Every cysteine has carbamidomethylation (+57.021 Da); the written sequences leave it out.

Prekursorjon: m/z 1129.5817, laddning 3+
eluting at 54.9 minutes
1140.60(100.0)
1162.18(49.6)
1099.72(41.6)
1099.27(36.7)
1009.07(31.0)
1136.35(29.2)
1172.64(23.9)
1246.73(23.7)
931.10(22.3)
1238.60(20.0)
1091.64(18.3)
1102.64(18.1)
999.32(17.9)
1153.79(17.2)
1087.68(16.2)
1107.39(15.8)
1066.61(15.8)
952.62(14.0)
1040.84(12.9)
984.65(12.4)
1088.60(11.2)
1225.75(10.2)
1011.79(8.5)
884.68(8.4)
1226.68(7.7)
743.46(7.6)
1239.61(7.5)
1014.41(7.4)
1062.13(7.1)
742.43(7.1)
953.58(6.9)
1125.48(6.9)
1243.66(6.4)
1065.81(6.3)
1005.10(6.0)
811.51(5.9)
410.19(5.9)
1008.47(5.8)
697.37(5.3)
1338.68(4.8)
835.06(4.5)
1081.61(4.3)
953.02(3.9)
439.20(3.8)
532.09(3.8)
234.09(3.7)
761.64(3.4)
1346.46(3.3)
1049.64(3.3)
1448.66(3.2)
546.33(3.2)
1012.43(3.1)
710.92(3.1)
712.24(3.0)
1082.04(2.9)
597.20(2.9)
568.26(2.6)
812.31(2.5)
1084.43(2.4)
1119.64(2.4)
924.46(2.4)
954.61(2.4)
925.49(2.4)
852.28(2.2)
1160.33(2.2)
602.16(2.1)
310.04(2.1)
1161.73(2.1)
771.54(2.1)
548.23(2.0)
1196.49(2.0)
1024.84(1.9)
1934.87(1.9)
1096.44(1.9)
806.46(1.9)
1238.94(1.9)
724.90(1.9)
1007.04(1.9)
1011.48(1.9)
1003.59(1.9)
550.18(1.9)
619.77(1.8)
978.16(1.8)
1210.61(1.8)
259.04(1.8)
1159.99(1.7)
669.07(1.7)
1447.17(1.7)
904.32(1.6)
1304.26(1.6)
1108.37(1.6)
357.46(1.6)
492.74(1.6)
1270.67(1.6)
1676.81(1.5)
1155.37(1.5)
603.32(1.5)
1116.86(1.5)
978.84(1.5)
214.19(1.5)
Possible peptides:
1. MEQEDHELLLPLVEEENICLPLPVNVVSK | 0.90
Chemical formula: C149H244N36O49S2 | Theoretical neutral mass: 3385.7149 Da | Backbone bonds with an ion: 12 of 28 | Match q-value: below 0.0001 | From protein: Tetratricopeptide TPR_2 repeat protein (Nmar_0069, A9A560) | Position in protein: 1-29
Peak labels: 234.09: y2, 546.33: y5, 742.43: y7, 952.62: y9, 1012.43: b8, 1065.81: y10, 1081.61: b18++, 1107.39: b9-H2O, 1108.37: b9-H2O isotope, 1125.48: b9, 1161.73: b19++, 1225.75: y11, 1226.68: y11 isotope, 1238.60: b10, 1338.68: y12, 1448.66: b12, 1676.81: b14

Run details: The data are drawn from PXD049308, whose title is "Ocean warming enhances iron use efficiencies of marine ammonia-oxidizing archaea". The sample was taken from Nitrosopumilus maritimus SCM1. Experimental condition: strain: SCM1; material: whole cells; medium: trace metal clean medium with 1 mM ammonia. Protein cleavage by trypsin. The instrument in this experiment was Orbitrap Fusion. Fragment tolerance: 0.5 m/z.